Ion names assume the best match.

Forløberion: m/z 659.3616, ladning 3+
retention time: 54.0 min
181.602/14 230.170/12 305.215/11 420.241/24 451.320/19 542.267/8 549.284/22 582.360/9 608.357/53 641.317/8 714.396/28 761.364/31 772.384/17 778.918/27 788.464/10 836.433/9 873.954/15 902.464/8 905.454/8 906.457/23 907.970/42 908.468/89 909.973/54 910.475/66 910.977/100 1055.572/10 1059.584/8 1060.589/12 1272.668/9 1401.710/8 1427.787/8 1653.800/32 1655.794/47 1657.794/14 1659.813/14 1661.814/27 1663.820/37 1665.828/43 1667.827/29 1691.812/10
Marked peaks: nothing assigned
Peptide: unassigned
Measured neutral mass: 1975.063 Da

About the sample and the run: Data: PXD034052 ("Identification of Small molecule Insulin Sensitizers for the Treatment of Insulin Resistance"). Organism: Mus musculus. The study develops a luminescence-based high-throughput assay for GLUT4 translocation and identifies a small-molecule insulin sensitizer that acts through Unc119 proteins, independently of PPAR. Proteomics samples were TMTpro 16-plex labelled, pooled and fractionated, so each run holds a mix of conditions. Experimental condition: multiplex: pooled TMTpro-16plex channels of mixed experimental conditions. Proteins were digested with trypsin. MS/MS on Orbitrap Eclipse, fragmentation by HCD.